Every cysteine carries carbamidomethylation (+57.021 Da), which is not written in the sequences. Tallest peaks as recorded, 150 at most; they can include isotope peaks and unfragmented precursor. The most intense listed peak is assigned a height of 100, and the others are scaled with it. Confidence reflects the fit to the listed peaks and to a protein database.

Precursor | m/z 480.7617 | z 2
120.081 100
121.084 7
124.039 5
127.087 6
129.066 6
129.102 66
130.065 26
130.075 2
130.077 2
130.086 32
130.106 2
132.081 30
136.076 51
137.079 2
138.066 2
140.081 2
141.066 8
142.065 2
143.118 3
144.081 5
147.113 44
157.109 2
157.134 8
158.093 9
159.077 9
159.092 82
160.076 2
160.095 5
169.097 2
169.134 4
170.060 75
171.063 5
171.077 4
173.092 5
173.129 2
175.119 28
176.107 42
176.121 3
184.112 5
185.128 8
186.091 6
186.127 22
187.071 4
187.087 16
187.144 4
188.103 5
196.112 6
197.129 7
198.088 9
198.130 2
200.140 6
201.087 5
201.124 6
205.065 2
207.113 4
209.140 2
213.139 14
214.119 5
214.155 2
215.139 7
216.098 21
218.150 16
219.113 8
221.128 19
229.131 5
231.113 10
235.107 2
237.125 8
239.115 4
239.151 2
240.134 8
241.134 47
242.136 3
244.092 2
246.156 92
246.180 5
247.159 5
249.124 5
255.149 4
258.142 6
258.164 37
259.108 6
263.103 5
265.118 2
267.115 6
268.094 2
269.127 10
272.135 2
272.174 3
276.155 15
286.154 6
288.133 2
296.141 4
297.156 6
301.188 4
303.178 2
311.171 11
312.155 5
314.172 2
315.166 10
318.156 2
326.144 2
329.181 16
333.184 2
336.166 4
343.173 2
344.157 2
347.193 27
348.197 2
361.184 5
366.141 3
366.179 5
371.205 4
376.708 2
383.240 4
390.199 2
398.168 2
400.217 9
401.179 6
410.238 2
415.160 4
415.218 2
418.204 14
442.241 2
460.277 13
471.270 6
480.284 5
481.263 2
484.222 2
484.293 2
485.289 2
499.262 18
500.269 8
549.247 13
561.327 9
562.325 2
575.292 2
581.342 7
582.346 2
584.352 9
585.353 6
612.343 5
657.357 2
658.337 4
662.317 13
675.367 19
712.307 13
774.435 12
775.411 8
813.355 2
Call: WVNTLAEK - 99%
Calculated mass: 959.5076 Da | Precursor error: +1.3 ppm | Bond coverage: 7 of 7 | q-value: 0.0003 | Protein: HicB-like antitoxin of toxin-antitoxin system domain-containing protein (TDE_1837, Q73LM5) | Observed mass: 959.509 Da | Stretches of unproven order: none
Identified fragments:
ion	m/z
y1-H2O	129.102
y1-NH3	130.086
y1	147.113
Imm-W	159.092
Imm-W M+1	160.095
y2-H2O	258.142
y2	276.155
b2	286.154
internal-VNT-H2O	297.156
internal-LAE	314.172
internal-VNT	315.166
y3-H2O	329.181
y3	347.193
y3 M+1	348.197
internal-NTLA	400.217
internal-TLAE	415.218
y4	460.277
b4-NH3	484.222
y5	561.327
y5 M+1	562.325
y6-H2O	657.357
y6-NH3	658.337
y6	675.367
y7	774.435

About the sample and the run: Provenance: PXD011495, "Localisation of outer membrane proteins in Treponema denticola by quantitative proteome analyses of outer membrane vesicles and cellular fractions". Origin (species): Treponema denticola ATCC 35405. Experimental condition: strain: ATCC 35405. The protein sample was treated with trypsin for digestion. MS/MS acquired on Q Exactive.